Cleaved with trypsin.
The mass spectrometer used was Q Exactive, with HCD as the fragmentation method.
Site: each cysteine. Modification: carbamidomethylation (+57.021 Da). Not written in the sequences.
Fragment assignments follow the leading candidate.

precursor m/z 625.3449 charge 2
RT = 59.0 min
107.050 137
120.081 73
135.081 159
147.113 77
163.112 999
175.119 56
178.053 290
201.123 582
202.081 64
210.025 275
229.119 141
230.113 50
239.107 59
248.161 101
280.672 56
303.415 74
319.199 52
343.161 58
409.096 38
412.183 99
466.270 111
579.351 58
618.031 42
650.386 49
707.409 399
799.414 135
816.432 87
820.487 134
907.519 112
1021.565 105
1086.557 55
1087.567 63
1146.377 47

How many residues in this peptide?
It contains 12 residues.

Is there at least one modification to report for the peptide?
No, none.

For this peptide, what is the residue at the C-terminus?
Residue: lysine (K).

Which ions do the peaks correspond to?
a2+ 201.123 | y7+ 707.409 | b2+ 229.119 | y8+ 820.487 | y9+ 907.519 | y4+ 466.270 | y10+ 1021.565 | y2+ 248.161 | b4-H2O+ 412.183 | y1+ 147.113 | Imm-F 120.081 | internal-NS 202.081 | b11-NH3+ isotope 1087.567 | y5+ 579.351 | b3+ 343.161 | b11-NH3+ 1086.557 | y3+ 319.199 | y6+ 650.386

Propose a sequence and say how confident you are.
{"DLNSLGALFATK": "confident, 99%"}

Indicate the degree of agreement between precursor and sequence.
Expected m/z 625.3430; deviation +3.1 ppm.

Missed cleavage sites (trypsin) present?
None.

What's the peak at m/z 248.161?
The peak at m/z 248.161 is y2+: the last 2 residues (TK), charge 1+.